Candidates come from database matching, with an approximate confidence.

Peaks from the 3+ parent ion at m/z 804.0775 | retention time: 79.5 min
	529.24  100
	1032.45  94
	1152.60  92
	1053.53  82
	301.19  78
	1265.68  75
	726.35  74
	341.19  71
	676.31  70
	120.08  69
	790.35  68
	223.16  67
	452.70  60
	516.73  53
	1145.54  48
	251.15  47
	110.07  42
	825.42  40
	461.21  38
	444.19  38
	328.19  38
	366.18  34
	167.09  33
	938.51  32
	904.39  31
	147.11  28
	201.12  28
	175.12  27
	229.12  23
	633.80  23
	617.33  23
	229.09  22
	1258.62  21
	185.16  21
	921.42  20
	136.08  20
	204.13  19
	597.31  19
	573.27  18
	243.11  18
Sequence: HIDYFNNQIIVDLVEQQHKG 0.99
Mods: none; Chemical formula: C108H164N30O33; Calculated monoisotopic mass: 2409.2077 Da; Precursor mass error: +1.2 ppm; Backbone bonds with an ion: 16 of 19; Taxon: Homo sapiens; Precursor neutral mass: 2409.211 Da
Ion assignments: 110.07 [imm H] | 120.08 [imm F] | 136.08 [imm Y] | 201.12 [internal ID-CO] | 204.13 [y2] | 223.16 [a2] | 229.09 [internal NN] | 229.12 [internal ID] | 243.11 [internal NQ] | 251.15 [b2] | 328.19 [internal IVD] | 341.19 [y3] | 366.18 [b3] | 444.19 [b7-NH3++] | 452.70 [b7++] | 516.73 [b8++] | 529.24 [b4] | 573.27 [b9++] | 597.31 [y5] | 676.31 [b5] | 726.35 [y6] | 790.35 [b6] | 825.42 [y7] | 904.39 [b7] | 938.51 [y8] | 1032.45 [b8] | 1053.53 [y9] | 1145.54 [b9] | 1152.60 [y10] | 1258.62 [b10] | 1265.68 [y11]

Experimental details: The sample was prepared from Homo sapiens. Recorded for this sample: clinical group: histologically normal; time: adult; material: spinal cord; extract: SDS-PAGE gel protein fractionation; method: gel fractionation, LTQ Orbitrap Elite; fraction: 07. Fragmentation: HCD.